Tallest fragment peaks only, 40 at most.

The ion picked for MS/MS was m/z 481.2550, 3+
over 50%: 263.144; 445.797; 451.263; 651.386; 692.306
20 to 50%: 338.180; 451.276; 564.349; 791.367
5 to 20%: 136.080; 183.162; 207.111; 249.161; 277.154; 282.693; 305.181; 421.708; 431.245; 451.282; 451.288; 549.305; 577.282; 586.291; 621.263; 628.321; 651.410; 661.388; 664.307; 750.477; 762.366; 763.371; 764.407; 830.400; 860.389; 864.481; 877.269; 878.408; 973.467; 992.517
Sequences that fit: {"DYREGAVSLLYR": "confident, 99%"}
Molecular formula: C64H100N18O20 | Theoretical neutral mass: 1440.7361 Da | Error: +4.9 ppm | Share of listed intensity explained: 55% | Precursor neutral mass: 1440.743 Da | Order not fixed by the main ion series: D1-G5, Y11-R12
Ion assignments:
651.39 → y5
692.31 → b6
451.26 → y3
791.37 → b7
338.18 → y2
564.35 → y4
878.41 → b8
860.39 → b8-H2O
431.25 → y8-NH3^2+
621.26 → b5
750.48 → y6
249.16 → internal-LY-CO
277.15 → internal-LY
664.31 → a6
763.37 → a7
973.47 → b9-H2O

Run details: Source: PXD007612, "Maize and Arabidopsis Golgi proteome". Organisms in this study: Arabidopsis thaliana and Zea mays. The study compares the proteomes of ER and Golgi membranes isolated by flotation centrifugation from etiolated maize coleoptiles and young Arabidopsis leaves, focusing on cell wall synthesis enzymes. Maize Golgi membranes were further separated by free-flow electrophoresis into fractions to examine how the proteins are distributed across them. Digested with trypsin. Spectrometer: TripleTOF 5600.